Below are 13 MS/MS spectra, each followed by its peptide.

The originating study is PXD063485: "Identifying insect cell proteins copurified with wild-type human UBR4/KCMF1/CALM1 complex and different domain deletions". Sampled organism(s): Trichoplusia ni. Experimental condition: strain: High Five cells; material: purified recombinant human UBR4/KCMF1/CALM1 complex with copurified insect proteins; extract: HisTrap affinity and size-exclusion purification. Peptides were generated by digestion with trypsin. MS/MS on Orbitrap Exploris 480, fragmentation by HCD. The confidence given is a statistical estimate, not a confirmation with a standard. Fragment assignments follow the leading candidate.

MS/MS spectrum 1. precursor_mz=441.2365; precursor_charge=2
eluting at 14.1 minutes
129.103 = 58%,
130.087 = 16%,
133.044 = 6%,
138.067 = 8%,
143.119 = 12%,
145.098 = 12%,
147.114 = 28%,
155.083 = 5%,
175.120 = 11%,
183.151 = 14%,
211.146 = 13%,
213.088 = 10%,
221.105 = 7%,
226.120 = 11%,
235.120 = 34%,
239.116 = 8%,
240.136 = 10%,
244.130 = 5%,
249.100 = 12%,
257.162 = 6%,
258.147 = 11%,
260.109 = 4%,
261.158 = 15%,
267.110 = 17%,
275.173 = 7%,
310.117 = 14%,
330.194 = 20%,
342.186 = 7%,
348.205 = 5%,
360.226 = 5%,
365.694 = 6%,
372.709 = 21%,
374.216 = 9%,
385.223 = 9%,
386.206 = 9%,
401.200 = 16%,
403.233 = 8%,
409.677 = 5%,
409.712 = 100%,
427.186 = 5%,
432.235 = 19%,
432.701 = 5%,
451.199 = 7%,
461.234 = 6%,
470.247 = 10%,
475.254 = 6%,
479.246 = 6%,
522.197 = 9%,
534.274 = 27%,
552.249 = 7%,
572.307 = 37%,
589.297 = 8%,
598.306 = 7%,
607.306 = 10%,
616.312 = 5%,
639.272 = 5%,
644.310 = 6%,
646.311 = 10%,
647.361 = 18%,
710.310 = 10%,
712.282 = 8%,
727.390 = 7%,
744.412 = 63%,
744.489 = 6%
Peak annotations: 129.103: y1-18, 130.087: y1-17, 147.114: y1, 235.120: b2, 257.162: y2-18, 258.147: y2-17, 275.173: y2, 330.194: b3-18, 342.186: int. PLM, 348.205: b3, 372.709: y6^2+, 385.223: y3-18, 386.206: y3-17, 403.233: y3, 432.235: parent-18^2+, 461.234: b4-18, 470.247: int. PLMQ, 479.246: b4, 534.274: y4, 589.297: b5-18, 598.306: int. PLMQQ, 607.306: b5, 647.361: y5, 727.390: y6-17, 744.412: y6
Peptide call: HPLMQQK
Confidence in the match: firm
Other contenders: none in contention
Precursor error: -0.5 ppm | Organism: Trichoplusia ni | Order not fixed by the main ion series: none

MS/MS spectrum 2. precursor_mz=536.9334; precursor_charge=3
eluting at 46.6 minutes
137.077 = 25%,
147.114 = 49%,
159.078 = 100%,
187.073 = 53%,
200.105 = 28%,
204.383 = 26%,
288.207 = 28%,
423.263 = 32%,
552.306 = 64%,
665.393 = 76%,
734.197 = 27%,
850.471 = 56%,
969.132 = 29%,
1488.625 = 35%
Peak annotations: 147.114: y1, 159.078: a2, 187.073: b2, 200.105: int. AQ, 423.263: y3, 552.306: y4, 665.393: y5, 850.471: y7
Peptide call: DAQSSAAQNALEYLK
Confidence in the match: good
Other contenders: none in contention
Precursor error: -0.5 ppm | Organism: Trichoplusia ni | Order not fixed by the main ion series: D1-A2, Q3-Q8, N9-A10, Y13-L14

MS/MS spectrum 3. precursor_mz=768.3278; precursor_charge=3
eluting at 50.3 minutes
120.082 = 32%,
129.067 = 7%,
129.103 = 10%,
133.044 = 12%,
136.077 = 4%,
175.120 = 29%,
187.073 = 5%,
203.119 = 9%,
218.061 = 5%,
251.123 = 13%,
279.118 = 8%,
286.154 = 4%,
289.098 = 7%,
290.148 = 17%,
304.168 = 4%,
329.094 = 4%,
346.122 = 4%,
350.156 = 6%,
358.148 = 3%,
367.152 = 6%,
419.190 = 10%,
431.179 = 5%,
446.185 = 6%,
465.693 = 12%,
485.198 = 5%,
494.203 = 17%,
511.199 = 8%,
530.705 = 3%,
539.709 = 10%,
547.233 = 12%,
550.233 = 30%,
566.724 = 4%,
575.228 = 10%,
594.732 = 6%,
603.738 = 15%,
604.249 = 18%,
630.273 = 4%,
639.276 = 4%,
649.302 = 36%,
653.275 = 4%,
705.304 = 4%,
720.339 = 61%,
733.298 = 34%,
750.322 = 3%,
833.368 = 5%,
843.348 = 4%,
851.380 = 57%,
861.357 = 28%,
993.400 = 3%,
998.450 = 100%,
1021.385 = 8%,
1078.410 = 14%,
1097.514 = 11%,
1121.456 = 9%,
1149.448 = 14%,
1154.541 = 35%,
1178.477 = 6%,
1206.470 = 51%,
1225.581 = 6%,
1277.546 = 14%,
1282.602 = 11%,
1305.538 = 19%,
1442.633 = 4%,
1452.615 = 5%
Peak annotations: 120.082: F immonium, 129.067: int. GA, 133.044: C(cam) immonium, 175.120: y1, 187.073: int. GE, 218.061: int. C[Carbamidomethyl]G, 251.123: int. FM-28, 279.118: int. FM, 286.154: b2, 289.098: int. QC[Carbamidomethyl], 290.148: y2, 304.168: int. GVF, 346.122: int. QC[Carbamidomethyl]G, 350.156: int. FMA, 358.148: b6-18^2+, 367.152: b6^2+, 419.190: y3, 431.179: b7^2+, 446.185: b3, 511.199: b8^2+, 530.705: b9-18^2+, 539.709: b9^2+, 547.233: b4, 550.233: y4, 575.228: b10^2+, 594.732: b11-18^2+, 603.738: b11^2+, 604.249: b5, 649.302: y5, 653.275: b12^2+, 705.304: a6, 720.339: y6, 733.298: b6, 833.368: y7-18, 843.348: b7-18, 851.380: y7, 861.357: b7, 993.400: a8, 998.450: y8, 1021.385: b8, 1078.410: b9, 1097.514: y9, 1121.456: a10, 1149.448: b10, 1154.541: y10, 1178.477: a11, 1206.470: b11, 1225.581: y11, 1277.546: a12, 1282.602: y12, 1305.538: b12, 1442.633: y13, 1452.615: b13
Peptide call: REC[Carbamidomethyl]TGEQC[Carbamidomethyl]GAGVFMAVMEDR
Confidence in the match: firm
Other contenders: none in contention
Precursor error: +0.7 ppm | Organism: Trichoplusia ni | Order not fixed by the main ion series: R1-E2

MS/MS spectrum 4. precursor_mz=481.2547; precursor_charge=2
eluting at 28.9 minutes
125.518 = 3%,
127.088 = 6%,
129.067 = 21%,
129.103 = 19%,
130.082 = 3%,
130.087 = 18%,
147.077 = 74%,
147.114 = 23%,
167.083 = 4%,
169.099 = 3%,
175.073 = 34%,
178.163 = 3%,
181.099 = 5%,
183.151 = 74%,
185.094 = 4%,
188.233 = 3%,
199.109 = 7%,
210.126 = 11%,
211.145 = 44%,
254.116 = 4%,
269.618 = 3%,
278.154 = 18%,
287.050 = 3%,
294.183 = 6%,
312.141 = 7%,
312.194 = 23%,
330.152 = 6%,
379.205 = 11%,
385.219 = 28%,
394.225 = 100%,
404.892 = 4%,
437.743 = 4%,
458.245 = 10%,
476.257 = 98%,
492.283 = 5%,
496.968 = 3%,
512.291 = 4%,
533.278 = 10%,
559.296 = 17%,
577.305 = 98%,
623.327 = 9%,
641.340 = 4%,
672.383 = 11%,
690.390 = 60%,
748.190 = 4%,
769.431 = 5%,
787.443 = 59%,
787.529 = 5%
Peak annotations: 129.103: y1-18, 130.087: y1-17, 147.077: a2, 147.114: y1, 167.083: int. SP-18, 175.073: b2, 181.099: int. TP-18, 183.151: int. PL-28, 185.094: int. SP, 199.109: int. TP, 211.145: int. PL, 254.116: b3-18, 278.154: y2, 294.183: int. PLT-18, 312.141: int. PTM-18, 312.194: int. PLT, 330.152: int. PTM, 379.205: y3, 385.219: y7-18^2+, 394.225: y7^2+, 437.743: y8^2+, 458.245: y4-18, 476.257: y4, 559.296: y5-18, 577.305: y5, 641.340: int. PLTPTM, 672.383: y6-18, 690.390: y6, 769.431: y7-18, 787.443: y7
Peptide call: SSPLTPTMK
Confidence in the match: firm
Other contenders: none in contention
Precursor error: -0.2 ppm | Organism: Trichoplusia ni | Order not fixed by the main ion series: none

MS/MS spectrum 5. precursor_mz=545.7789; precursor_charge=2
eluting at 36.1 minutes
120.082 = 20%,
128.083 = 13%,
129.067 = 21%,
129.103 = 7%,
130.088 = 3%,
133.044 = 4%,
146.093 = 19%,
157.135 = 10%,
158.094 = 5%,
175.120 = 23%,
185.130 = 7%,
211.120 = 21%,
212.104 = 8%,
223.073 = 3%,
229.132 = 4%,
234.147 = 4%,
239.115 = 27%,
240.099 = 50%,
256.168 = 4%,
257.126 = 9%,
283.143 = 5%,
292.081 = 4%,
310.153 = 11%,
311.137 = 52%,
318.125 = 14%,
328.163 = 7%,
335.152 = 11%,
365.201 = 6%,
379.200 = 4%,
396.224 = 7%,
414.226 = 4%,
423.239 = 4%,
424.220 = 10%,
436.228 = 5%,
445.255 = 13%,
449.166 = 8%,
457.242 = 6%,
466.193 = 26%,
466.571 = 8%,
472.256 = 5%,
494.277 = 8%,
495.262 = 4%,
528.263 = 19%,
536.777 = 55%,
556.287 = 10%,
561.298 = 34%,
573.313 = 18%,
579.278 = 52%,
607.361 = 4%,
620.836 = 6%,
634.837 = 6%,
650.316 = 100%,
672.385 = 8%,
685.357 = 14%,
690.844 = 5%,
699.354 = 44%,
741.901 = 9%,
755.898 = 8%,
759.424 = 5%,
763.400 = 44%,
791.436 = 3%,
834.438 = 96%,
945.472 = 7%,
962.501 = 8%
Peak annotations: 133.044: C(cam) immonium, 157.135: int. AL-28, 158.094: y1-17, 175.120: y1, 185.130: int. AL, 229.132: a2, 239.115: b2-18, 240.099: b2-17, 256.168: int. ALA, 257.126: b2, 292.081: int. MC[Carbamidomethyl], 310.153: b3-18, 311.137: b3-17, 318.125: y2-17, 328.163: b3, 335.152: y2, 423.239: b4-18, 424.220: b4-17, 449.166: y3-17, 466.193: y3, 494.277: b5-18, 495.262: b5-17, 536.777: parent-18^2+, 579.278: y4, 607.361: b6-18, 650.316: y5, 763.400: y6, 834.438: y7, 945.472: y8-17, 962.501: y8
Peptide call: QQALALMC[Carbamidomethyl]R
Confidence in the match: firm
Other contenders: none in contention
Precursor error: +0.8 ppm | Organism: Trichoplusia ni | Order not fixed by the main ion series: none

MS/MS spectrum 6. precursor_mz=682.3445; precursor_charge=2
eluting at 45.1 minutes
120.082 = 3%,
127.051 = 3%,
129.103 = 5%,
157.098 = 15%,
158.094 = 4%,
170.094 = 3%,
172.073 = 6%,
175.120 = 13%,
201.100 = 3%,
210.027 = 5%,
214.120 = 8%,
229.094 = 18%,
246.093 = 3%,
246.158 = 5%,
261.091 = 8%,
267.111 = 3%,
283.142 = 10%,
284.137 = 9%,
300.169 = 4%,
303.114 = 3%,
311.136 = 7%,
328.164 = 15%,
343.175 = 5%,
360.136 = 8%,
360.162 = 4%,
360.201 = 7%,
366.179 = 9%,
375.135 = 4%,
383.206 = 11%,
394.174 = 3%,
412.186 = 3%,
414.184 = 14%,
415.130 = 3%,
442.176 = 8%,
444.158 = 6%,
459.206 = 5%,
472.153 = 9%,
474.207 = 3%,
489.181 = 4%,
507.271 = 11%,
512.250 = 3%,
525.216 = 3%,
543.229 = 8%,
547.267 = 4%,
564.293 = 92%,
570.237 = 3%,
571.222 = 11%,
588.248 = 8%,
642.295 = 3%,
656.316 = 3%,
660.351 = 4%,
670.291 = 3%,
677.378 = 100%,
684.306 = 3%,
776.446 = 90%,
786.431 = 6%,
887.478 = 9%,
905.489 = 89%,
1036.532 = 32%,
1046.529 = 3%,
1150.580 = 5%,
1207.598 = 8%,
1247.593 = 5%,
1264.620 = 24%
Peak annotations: 120.082: F immonium, 129.103: a2, 157.098: b2, 158.094: y1-17, 172.073: int. GN, 175.120: y1, 214.120: b3, 229.094: int. GGN, 246.093: int. NM, 246.158: y2, 261.091: int. ME, 300.169: a4, 303.114: int. GNM, 311.136: b4-17, 328.164: b4, 343.175: y3-17, 360.136: int. GGNM, 360.162: int. MEV, 360.201: y3, 375.135: int. NME, 442.176: b5-17, 459.206: b5, 474.207: int. NMEV, 507.271: y4, 547.267: y5-17, 564.293: y5, 570.237: b6-18, 571.222: b6-17, 588.248: b6, 660.351: y6-17, 670.291: b7-17, 677.378: y6, 776.446: y7, 887.478: y8-18, 905.489: y8, 1036.532: y9, 1150.580: y10, 1207.598: y11, 1247.593: y12-17, 1264.620: y12
Peptide call: VGGNMEVLGFNAR
Confidence in the match: firm
Other contenders: none in contention
Precursor error: +2.2 ppm | Organism: Trichoplusia ni | Order not fixed by the main ion series: none

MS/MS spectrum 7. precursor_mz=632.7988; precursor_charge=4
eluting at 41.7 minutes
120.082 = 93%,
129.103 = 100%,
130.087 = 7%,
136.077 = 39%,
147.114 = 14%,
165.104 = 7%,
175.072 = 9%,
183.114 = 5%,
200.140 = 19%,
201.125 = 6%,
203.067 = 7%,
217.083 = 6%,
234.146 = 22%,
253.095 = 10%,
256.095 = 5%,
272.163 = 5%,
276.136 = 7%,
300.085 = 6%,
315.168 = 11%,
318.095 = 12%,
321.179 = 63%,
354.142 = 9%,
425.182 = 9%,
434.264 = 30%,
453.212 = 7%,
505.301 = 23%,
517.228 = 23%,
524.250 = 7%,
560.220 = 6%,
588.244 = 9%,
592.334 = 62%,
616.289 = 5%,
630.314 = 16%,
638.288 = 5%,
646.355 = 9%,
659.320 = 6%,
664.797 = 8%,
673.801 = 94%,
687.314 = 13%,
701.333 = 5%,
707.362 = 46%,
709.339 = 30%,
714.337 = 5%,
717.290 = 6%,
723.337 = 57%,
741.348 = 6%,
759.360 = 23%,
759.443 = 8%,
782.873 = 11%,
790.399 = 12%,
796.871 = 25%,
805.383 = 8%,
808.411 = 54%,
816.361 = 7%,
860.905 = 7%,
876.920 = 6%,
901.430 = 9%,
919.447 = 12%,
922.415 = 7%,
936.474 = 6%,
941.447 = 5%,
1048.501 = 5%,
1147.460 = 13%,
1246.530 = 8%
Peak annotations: 120.082: F immonium, 129.103: y1-18, 130.087: y1-17, 136.077: Y immonium, 147.114: y1, 175.072: int. SS, 183.114: b2-17, 200.140: b2, 201.125: int. IS, 203.067: int. DS, 217.083: int. TD, 234.146: y2, 253.095: int. HD, 272.163: int. SAI, 276.136: int. FQ, 300.085: int. DSD-18, 315.168: b3, 318.095: int. DSD, 321.179: y3, 354.142: int. THD, 425.182: int. ATHD, 434.264: y4, 453.212: int. THDV, 505.301: y5, 517.228: b5, 592.334: y6, 616.289: b11^2+, 630.314: b6, 664.797: b12-18^2+, 673.801: b12^2+, 707.362: y7, 709.339: y13-17^2+, 714.337: b13-18^2+, 723.337: b13^2+, 741.348: b7-18, 759.360: b7, 790.399: y8-18, 796.871: b14^2+, 808.411: y8, 860.905: b15^2+, 876.920: y16-17^2+, 919.447: y9-17, 922.415: b8, 936.474: y9
Peptide call: AKDSDLEYATHDVFQTDSAISSK
Confidence in the match: firm
Other contenders: none in contention
Precursor error: -2.1 ppm | Order not fixed by the main ion series: A1-K2, S4-D5, A9-H11

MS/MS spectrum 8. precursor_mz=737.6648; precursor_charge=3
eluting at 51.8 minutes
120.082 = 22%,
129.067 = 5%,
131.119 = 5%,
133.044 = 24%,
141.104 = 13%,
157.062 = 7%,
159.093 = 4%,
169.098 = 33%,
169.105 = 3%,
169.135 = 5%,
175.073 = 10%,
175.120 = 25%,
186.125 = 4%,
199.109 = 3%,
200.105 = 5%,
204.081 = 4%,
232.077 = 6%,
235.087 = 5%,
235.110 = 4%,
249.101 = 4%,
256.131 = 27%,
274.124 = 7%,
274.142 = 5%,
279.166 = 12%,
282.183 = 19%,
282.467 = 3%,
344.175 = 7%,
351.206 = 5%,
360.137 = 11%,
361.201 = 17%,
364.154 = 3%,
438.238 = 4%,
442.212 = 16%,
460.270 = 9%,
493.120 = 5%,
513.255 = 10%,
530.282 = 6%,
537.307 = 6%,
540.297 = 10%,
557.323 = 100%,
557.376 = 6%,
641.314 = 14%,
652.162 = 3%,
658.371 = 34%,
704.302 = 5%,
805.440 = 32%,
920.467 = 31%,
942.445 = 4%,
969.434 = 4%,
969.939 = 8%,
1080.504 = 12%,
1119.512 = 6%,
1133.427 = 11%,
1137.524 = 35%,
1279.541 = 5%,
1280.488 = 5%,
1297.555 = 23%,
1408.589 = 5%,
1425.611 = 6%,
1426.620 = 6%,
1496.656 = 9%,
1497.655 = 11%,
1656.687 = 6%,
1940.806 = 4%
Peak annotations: 120.082: F immonium, 133.044: C(cam) immonium, 141.104: int. PA-28, 157.062: b2-18, 159.093: W immonium, 169.098: int. PA, 175.073: b2, 175.120: y1, 199.109: int. TP, 200.105: int. AQ, 204.081: int. C[Carbamidomethyl]A-28, 232.077: int. C[Carbamidomethyl]A, 256.131: b3-18, 274.124: int. LC[Carbamidomethyl], 274.142: b3, 279.166: y4^2+, 282.183: int. PAL, 344.175: y2-17, 360.137: int. C[Carbamidomethyl]AQ, 361.201: y2, 364.154: int. DFT, 442.212: int. PALC[Carbamidomethyl], 460.270: y3, 493.120: int. C[Carbamidomethyl]GC[Carbamidomethyl]D, 513.255: int. PALC[Carbamidomethyl]A, 537.307: b6-18, 540.297: y4-17, 557.323: y4, 641.314: int. PALC[Carbamidomethyl]AQ, 658.371: y5, 704.302: y11-18^2+, 805.440: y6, 920.467: y7, 969.434: y16^2+, 969.939: y16^2+ iso1, 1080.504: y8, 1119.512: y9-18, 1137.524: y9, 1279.541: y10-18, 1297.555: y10, 1408.589: y11-17, 1425.611: y11, 1426.620: y11 iso1, 1496.656: y12, 1497.655: y12 iso1, 1656.687: y13
Peptide call: SSVPALC[Carbamidomethyl]AQC[Carbamidomethyl]GC[Carbamidomethyl]DFTPVWR
Confidence in the match: firm
Other contenders: none in contention
Precursor error: +0.8 ppm | Order not fixed by the main ion series: P4-L6

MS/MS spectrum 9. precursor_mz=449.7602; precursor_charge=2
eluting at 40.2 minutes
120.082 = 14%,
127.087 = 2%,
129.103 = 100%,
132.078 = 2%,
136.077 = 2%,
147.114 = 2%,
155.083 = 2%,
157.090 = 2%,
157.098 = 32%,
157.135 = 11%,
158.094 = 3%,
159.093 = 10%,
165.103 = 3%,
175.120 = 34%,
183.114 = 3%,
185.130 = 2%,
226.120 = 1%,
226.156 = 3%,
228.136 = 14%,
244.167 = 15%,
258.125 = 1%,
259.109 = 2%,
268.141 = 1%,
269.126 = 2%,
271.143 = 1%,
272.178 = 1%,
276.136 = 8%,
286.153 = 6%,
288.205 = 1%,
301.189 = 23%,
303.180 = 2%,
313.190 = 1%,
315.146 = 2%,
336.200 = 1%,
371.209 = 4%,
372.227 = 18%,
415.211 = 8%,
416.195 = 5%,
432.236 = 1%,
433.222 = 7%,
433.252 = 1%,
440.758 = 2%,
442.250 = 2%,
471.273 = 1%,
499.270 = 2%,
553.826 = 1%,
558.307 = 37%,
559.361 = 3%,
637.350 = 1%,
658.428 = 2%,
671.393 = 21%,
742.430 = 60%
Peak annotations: 127.087: int. GP-28, 129.103: a2, 147.114: y1, 155.083: int. GP, 157.098: b2, 157.135: int. AL-28, 159.093: W immonium, 185.130: int. AL, 226.120: int. AGP, 226.156: y2-18, 228.136: b3, 244.167: y2, 258.125: int. WA, 271.143: y5-17^2+, 301.189: y3, 315.146: int. WAG, 336.200: y6^2+, 371.209: int. ALW, 372.227: y4, 440.758: parent-18^2+, 442.250: int. ALWA, 558.307: y5, 637.350: b7-18, 671.393: y6, 742.430: y7
Peptide call: GVALWAGPK
Confidence in the match: firm
Other contenders: none in contention
Precursor error: -1.5 ppm | Organism: Trichoplusia ni | Order not fixed by the main ion series: G1-V2

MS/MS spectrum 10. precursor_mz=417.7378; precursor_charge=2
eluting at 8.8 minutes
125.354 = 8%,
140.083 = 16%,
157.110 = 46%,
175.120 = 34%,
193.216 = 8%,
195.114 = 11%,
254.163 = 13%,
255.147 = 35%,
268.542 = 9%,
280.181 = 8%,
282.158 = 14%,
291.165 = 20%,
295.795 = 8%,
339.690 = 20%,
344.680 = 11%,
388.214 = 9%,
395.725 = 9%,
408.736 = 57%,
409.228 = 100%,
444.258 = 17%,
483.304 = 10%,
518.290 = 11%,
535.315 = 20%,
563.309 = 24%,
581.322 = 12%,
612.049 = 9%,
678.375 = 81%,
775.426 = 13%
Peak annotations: 157.110: y1-18, 175.120: y1, 254.163: b2, 255.147: y2-17, 282.158: b5^2+, 291.165: y5^2+, 339.690: y6^2+, 408.736: parent-18^2+, 409.228: parent-17^2+, 444.258: y4, 535.315: a5, 563.309: b5, 581.322: y5, 678.375: y6
Peptide call: RPHTAPR
Confidence in the match: firm
Other contenders: none in contention
Precursor error: -1.2 ppm | Organism: Trichoplusia ni | Order not fixed by the main ion series: T4-A5

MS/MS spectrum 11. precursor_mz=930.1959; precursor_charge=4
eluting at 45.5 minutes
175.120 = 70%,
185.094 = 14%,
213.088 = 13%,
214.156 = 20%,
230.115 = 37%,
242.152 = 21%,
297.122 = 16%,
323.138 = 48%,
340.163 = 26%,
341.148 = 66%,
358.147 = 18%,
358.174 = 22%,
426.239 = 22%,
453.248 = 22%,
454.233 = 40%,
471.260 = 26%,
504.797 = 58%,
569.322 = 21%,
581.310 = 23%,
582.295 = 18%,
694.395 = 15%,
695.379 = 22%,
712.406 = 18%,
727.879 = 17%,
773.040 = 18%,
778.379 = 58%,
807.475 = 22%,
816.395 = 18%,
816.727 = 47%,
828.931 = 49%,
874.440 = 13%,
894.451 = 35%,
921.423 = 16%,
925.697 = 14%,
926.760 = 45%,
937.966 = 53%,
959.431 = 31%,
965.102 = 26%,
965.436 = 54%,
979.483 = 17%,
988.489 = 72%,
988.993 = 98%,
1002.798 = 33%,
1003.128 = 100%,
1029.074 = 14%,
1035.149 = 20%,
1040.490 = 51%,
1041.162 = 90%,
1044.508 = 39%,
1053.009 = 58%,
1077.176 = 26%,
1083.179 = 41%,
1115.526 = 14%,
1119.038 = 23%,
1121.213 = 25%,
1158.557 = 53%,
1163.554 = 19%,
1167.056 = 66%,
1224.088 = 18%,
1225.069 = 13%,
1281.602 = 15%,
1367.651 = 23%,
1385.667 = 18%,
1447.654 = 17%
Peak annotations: 175.120: y1, 213.088: b2-17, 214.156: int. QI-28, 230.115: b2, 242.152: int. QI, 340.163: b3-18, 341.148: b3-17, 358.147: int. PME, 358.174: b3, 453.248: b4-18, 454.233: b4-17, 471.260: b4, 504.797: y9^2+, 569.322: y10^2+, 581.310: b5-18, 582.295: b5-17, 694.395: b6-18, 695.379: b6-17, 712.406: b6, 727.879: y13^2+, 778.379: y21^3+, 807.475: b7-18, 816.395: y22^3+, 816.727: y22^3+ iso1, 828.931: y15^2+, 894.451: y16^2+, 925.697: parent-18^4+, 926.760: y25^3+, 937.966: y17^2+, 965.102: y26^3+, 965.436: y26^3+ iso1, 979.483: y18-18^2+, 988.489: y18^2+, 988.993: y18^2+ iso1, 1002.798: y27^3+, 1003.128: y27^3+ iso1, 1040.490: y28^3+, 1044.508: y19-17^2+, 1053.009: y19^2+, 1083.179: y29^3+, 1158.557: y21-17^2+, 1163.554: y31^3+, 1167.056: y21^2+, 1224.088: y22^2+, 1281.602: y23^2+, 1367.651: b12-18, 1385.667: b12
Peptide call: QTQIQLLDSEDNPMETSMTTSTEEPRAPAANRR
Confidence in the match: firm
Other contenders: none in contention
Precursor error: +4.7 ppm | Organism: Trichoplusia ni | Order not fixed by the main ion series: Q1-T2, S9-E10, P13-M14, S21-E23, P25-R32

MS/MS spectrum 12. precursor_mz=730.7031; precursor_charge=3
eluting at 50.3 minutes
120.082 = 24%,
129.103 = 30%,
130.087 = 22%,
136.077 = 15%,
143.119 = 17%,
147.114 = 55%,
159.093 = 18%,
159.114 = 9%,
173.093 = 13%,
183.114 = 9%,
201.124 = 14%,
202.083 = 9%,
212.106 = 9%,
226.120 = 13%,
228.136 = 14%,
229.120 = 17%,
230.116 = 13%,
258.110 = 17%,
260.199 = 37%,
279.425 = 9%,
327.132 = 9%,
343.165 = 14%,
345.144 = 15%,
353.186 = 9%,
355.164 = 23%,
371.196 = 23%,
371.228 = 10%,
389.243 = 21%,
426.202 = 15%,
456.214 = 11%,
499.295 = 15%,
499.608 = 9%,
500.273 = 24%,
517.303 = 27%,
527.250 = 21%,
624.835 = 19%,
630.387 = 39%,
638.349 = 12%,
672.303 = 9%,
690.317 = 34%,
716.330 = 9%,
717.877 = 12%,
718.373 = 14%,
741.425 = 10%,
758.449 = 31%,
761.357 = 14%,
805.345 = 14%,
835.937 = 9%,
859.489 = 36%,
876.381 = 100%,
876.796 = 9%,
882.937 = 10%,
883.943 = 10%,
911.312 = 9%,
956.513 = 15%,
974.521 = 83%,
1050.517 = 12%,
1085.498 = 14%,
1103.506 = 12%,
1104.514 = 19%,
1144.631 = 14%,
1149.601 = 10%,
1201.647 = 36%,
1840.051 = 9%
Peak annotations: 129.103: y1-18, 130.087: y1-17, 136.077: Y immonium, 147.114: y1, 201.124: int. DI-28, 212.106: int. TQ-18, 226.120: int. PQ, 228.136: int. IGG, 229.120: int. DI, 230.116: int. TQ, 258.110: int. QE, 260.199: y2, 327.132: int. DTQ-18, 343.165: int. DIGG, 345.144: int. DTQ, 353.186: int. IQE-18, 355.164: int. PQE, 371.196: int. IQE, 371.228: y3-18, 389.243: y3, 426.202: b4, 456.214: int. PQET, 499.295: y4-18, 500.273: y4-17, 517.303: y4, 527.250: b5, 630.387: y5, 672.303: b6-18, 690.317: b6, 741.425: y6-17, 758.449: y6, 761.357: b7, 859.489: y7, 876.381: b8, 956.513: y8-18, 974.521: y8, 1085.498: b11-18, 1103.506: b11, 1144.631: y10, 1201.647: y11
Peptide call: APQETYADIGGLDTQIQEIK
Confidence in the match: firm
Other contenders: none in contention
Precursor error: +1.0 ppm | Order not fixed by the main ion series: A1-E4

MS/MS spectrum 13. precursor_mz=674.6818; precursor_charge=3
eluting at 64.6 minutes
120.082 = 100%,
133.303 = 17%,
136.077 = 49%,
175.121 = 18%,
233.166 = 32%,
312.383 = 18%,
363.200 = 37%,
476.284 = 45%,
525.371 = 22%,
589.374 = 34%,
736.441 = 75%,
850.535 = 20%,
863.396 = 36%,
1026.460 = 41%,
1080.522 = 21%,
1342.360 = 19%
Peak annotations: 120.082: F immonium, 136.077: Y immonium, 175.121: y1, 363.200: y3, 476.284: y4, 589.374: y5, 736.441: y6, 863.396: b8, 1026.460: b9
Peptide call: KFNDVGSDYFIFLLSTR
Confidence in the match: good
Other contenders: none in contention
Precursor error: -1.1 ppm | Organism: Trichoplusia ni | Order not fixed by the main ion series: K1-D8, F10-I11, S15-T16